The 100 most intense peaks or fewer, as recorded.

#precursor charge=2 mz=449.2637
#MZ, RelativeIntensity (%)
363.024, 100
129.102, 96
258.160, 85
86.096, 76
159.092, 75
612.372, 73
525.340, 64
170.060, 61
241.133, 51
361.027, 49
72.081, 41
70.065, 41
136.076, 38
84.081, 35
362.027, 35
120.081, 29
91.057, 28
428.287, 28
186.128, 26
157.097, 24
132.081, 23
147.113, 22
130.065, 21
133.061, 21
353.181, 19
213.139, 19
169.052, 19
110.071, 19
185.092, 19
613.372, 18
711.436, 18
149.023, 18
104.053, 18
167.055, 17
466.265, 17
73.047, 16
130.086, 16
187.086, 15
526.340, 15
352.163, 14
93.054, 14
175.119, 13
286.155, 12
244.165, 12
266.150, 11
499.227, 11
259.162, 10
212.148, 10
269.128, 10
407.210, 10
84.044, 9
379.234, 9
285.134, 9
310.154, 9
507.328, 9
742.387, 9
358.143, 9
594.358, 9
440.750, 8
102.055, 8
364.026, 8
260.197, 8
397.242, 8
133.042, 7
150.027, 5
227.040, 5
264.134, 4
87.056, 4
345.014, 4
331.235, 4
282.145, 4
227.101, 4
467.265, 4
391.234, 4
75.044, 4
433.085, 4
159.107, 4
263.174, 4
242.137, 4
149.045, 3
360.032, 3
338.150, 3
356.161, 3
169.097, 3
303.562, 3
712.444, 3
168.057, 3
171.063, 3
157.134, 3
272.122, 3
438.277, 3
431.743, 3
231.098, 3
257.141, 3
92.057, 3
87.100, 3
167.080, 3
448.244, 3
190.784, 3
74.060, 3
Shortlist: {"WVSPPALK": 0.99}
Modified residues: none; Elemental formula: C44H68N10O10; Precursor error: +1.0 ppm; Explained intensity: 46%; Bond coverage: 7 of 7; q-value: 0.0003; Taxon: Homo sapiens; Observed mass: 896.513 Da; Stretches of unproven order: none
Fragment matches: imm. P = 70.065 | imm. V = 72.081 | imm. K-NH3 = 84.081 | imm. L/I = 86.096 | imm. L/I 13C = 87.100 | y1-H2O = 129.102 | y1-NH3 = 130.086 | y1 = 147.113 | imm. W = 159.092 | a2 = 258.160 | a2 13C = 259.162 | y2 = 260.197 | y5++ = 263.174 | int(SPP-H2O) = 264.134 | int(PPA) = 266.150 | int(SPP) = 282.145 | b2 = 286.155 | y3 = 331.235 | int(SPPA) = 353.181 | int(PPAL) = 379.234 | y4 = 428.287 | p-NH3++ = 440.750 | y5 = 525.340 | y5 13C = 526.340 | y6-H2O = 594.358 | y6 = 612.372 | y6 13C = 613.372 | y7 = 711.436 | y7 13C = 712.444

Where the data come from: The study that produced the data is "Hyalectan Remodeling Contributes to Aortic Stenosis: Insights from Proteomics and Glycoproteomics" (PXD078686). organism=Homo sapiens. Conditions of this sample: material: aortic valve leaflet; extract: 4 M guanidine hydrochloride extract (core matrisome), deglycosylated. enzyme=trypsin. The instrument in this experiment was Q Exactive HF; ions were fragmented by HCD.